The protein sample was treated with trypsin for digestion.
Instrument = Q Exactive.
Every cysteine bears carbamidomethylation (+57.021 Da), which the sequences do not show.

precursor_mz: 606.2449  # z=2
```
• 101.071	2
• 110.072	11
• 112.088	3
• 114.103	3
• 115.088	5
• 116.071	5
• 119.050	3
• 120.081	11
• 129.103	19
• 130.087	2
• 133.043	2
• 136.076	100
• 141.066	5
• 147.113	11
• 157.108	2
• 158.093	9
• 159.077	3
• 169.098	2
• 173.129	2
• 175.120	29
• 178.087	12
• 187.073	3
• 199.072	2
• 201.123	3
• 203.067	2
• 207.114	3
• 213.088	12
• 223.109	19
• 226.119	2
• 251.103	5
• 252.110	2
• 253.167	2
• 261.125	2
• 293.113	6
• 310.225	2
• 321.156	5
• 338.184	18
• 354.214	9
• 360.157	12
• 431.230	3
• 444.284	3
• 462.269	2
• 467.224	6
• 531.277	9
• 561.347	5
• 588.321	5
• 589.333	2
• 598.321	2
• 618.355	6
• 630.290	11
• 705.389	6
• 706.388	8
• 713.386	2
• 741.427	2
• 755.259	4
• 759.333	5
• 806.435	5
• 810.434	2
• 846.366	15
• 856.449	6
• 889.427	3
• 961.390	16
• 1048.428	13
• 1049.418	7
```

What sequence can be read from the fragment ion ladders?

The precursor sits at m/z 606.2449 with charge 2+, so the neutral mass is 1210.475 Da.

For the y series, read from the C-terminus and start from water plus a proton (19.018):
y1 175.120: +156.102 = R
y2 338.184: +163.064 = Y
y3 467.224: +129.040 = E
y4 630.290: +163.066 = Y
y5 759.333: +129.043 = E
y6 846.366: +87.033 = S
y7 961.390: +115.024 = D
y8 1048.428: +87.038 = S
Gap from the last y ion to MH+: 163.05 = Y

The peptide comes out as YSDSEYEYR, calculated mass 1210.478 Da.

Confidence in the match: high, 99%
Interpreted peaks: 175.120 -> y1, 338.184 -> y2, 467.224 -> y3, 630.290 -> y4, 759.333 -> y5, 846.366 -> y6, 961.390 -> y7, 1048.428 -> y8, 251.103 -> b2, 157.108 -> y1-H2O, 158.093 -> y1-NH3, 321.156 -> y2-NH3, 223.109 -> a2, 203.067 -> internal SD, 293.113 -> internal EY, 112.088 -> R-NH3 immonium, 136.076 -> Y immonium